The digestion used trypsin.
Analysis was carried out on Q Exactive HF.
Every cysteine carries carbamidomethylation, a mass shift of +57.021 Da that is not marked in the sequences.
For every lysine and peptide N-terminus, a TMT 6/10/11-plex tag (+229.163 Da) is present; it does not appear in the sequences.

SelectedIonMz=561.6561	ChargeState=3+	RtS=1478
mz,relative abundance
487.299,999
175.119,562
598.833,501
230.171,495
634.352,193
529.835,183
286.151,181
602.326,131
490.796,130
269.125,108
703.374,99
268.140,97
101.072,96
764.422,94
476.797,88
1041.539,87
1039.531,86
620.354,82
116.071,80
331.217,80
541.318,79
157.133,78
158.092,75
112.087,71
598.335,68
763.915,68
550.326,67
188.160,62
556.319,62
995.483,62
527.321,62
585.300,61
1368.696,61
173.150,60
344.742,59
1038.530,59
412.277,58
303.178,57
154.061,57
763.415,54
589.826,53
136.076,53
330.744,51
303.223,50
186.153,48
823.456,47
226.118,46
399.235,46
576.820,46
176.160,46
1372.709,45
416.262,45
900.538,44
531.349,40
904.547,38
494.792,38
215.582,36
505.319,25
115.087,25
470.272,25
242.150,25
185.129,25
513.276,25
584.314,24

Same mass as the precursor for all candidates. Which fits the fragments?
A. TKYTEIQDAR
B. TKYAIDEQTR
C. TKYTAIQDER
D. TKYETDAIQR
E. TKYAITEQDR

Which one? D, TKYETDAIQR. The counts of b and y ions that match are 7 for A, 4 for B, 5 for C, 13 for D and 4 for E.

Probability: 0.99
Annotated peaks: 101.072: imm. Q, 112.087: imm. R-NH3, 136.076: imm. Y, 157.133: internal-AI-CO, 158.092: y1-NH3, 175.119: y1, 185.129: internal-AI, 230.171: intact tag, 242.150: internal-IQ, 286.151: y2-NH3, 303.178: y2, 303.223: a1, 331.217: b1, 344.742: b2(2+), 399.235: y3-NH3, 416.262: y3, 470.272: y4-NH3, 487.299: y4, 490.796: b4(2+), 541.318: b5(2+), 584.314: y5-H2O, 585.300: y5-NH3, 589.826: b6-H2O(2+), 598.833: b6(2+), 602.326: y5, 634.352: b7(2+), 703.374: y6, 995.483: y8